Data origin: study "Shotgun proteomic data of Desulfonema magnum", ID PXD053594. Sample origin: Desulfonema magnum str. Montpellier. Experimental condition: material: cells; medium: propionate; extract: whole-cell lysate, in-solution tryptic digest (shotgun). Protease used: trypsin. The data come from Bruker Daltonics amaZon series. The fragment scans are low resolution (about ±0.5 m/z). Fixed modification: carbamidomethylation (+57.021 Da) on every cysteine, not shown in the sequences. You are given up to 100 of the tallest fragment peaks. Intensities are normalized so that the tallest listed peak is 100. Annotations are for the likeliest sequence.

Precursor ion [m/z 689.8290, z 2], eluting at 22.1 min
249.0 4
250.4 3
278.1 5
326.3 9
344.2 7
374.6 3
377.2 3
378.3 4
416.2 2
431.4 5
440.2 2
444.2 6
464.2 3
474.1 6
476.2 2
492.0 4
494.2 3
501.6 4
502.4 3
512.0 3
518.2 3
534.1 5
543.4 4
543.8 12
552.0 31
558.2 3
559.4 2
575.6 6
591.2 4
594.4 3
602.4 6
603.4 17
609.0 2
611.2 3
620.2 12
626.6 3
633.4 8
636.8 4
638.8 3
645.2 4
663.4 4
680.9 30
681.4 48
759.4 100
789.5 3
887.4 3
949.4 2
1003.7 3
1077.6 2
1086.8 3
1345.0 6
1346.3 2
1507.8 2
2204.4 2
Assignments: y4 (431.4) | y5 +C (591.2) | y7 +PA (759.4) | y8 +K (887.4) | y8++ (444.2) | y10++ +TN (552.0) | y11++ +Y (633.4) | b3 +IYT (378.3) | b4 +N (492.0) | b5 +K (620.2) | y6-NH3 (645.2) | b4-H2O (474.1) | b5-H2O (602.4) | b5-NH3 (603.4) | a2 (249.0) | a4 (464.2) | parent-H2O++ (680.9)
Proposed peptides:
  IYTNKPACGAQR | high, 99%
Molecular formula: C58H95N19O18S | Error: -28.2 ppm | Explained intensity: 58% | Bond coverage: 7 of 11 | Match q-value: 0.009 | Protein: 4-hydroxybenzoyl-CoA reductase, alpha subunit (hcrA, A0A975BW57) | Precursor neutral mass: 1377.643 Da | Residues whose order the peaks leave open: P6-A7, G9-R12